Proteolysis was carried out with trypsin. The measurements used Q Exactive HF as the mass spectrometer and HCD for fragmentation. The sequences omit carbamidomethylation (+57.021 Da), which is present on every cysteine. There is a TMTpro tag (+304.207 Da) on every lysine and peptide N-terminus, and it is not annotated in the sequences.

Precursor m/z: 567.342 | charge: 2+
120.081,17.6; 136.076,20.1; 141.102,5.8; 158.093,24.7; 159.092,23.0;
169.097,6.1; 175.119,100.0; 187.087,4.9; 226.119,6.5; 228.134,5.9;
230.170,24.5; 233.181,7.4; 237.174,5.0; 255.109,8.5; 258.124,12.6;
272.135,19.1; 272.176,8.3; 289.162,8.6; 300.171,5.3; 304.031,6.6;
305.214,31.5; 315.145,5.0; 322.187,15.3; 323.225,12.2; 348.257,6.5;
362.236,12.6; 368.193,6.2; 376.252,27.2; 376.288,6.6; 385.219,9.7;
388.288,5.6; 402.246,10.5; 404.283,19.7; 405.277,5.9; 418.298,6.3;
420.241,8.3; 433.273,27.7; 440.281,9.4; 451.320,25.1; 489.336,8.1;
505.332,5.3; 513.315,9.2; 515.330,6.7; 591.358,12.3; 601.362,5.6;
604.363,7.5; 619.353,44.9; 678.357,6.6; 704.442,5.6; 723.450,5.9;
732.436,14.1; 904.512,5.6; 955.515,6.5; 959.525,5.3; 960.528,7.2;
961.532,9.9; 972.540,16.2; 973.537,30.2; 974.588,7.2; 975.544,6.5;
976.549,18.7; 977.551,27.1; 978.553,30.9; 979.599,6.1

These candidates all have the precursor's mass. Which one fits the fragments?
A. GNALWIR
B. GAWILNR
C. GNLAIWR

Pick B, GAWILNR. Number of matched b and y ions: 2 for A, 8 for B and 2 for C.

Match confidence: 98%
Matched peaks:
y1	175.119
y2	289.162
y3	402.246
y4	515.330
b1	362.236
b2	433.273
b3	619.353
b4	732.436
y1-NH3	158.093
y2-NH3	272.135
y3-NH3	385.219
a2	405.277
a3	591.358
a4	704.442
imm. W	159.092
intact tag	305.214